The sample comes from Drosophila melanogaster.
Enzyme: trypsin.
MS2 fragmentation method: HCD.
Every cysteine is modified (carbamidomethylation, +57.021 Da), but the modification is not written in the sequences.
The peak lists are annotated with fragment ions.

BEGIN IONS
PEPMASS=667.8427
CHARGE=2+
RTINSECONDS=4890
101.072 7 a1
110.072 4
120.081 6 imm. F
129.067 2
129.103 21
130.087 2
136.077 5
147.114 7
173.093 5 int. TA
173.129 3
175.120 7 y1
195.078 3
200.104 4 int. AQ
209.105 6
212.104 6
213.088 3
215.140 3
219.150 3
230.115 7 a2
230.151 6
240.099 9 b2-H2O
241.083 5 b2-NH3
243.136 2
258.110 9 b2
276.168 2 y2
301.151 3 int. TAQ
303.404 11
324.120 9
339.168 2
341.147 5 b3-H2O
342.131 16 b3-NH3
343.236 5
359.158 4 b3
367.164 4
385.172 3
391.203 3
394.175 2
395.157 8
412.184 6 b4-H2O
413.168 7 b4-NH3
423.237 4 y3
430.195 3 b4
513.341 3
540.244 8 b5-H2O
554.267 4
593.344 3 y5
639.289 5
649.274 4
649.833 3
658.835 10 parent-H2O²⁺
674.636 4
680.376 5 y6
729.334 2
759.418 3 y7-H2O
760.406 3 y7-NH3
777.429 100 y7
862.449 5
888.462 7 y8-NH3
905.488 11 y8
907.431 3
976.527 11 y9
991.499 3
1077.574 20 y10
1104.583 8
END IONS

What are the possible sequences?
QETAQPSGLFTR, 99%

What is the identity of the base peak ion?
For m/z 777.429, the assignment is y7: the last 7 residues (PSGLFTR), charge 1+.

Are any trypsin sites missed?
No site was missed.

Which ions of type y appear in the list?
y1, y2, y3, y5, y6, y7, y8, y9 and y10.

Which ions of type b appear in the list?
b2, b3 and b4.